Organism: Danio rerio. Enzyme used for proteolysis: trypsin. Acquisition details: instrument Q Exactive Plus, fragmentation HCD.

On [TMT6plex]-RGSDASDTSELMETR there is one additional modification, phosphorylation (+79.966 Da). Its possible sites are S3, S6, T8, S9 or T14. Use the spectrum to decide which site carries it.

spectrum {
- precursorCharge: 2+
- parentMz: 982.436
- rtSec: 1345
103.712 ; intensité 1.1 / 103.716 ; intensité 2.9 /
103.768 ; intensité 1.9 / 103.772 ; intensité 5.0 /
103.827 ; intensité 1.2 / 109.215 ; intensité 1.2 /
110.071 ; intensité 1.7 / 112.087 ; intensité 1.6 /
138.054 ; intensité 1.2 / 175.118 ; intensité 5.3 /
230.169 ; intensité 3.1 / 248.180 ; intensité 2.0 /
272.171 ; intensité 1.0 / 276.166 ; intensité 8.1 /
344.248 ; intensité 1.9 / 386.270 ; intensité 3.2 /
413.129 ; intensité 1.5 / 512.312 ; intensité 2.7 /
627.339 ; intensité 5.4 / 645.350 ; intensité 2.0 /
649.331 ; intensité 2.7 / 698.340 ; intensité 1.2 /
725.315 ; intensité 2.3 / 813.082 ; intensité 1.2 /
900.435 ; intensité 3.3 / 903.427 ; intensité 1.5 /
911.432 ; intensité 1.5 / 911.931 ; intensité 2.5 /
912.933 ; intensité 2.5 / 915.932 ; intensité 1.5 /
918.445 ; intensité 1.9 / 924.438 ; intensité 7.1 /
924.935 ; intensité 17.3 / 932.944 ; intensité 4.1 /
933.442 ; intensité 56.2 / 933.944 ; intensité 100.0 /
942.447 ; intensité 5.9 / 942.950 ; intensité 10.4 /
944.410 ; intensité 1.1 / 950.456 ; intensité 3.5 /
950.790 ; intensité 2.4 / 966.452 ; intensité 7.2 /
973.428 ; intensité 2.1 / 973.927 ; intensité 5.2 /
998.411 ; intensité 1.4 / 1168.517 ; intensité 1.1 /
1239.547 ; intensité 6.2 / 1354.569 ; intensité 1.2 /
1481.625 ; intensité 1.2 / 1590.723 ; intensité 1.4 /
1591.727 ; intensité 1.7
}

b4 at 725.315, y11 at 1239.547 and y12 at 1354.569 can be matched with the modification on S3, but not with it on S6. The evidence from b4 at 725.315, y8 at 966.452 and y11 at 1239.547 fits S3 and not T8. b4 at 725.315, y8 at 966.452 and y11 at 1239.547 will fit S3 but will not fit S9. The modification resides on S3; written in full, [TMT6plex]-RGS[Phospho]DASDTSELMETR.

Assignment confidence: almost certain
Peak identities: 112.087 immonium R-NH3, 175.118 y1, 230.169 whole tag, 276.166 y2, 386.270 b1, 512.312 b3-H3PO4, 627.339 b4-H3PO4, 649.331 y5, 725.315 b4, 900.435 b7-H3PO4, 933.442 p-H3PO4++, 933.944 p-H3PO4++ 13C, 966.452 y8, 973.428 p-H2O++, 973.927 p-NH3++, 998.411 b7, 1168.517 y10, 1239.547 y11, 1354.569 y12, 1590.723 b13-H3PO4, 1591.727 b13-H3PO4 13C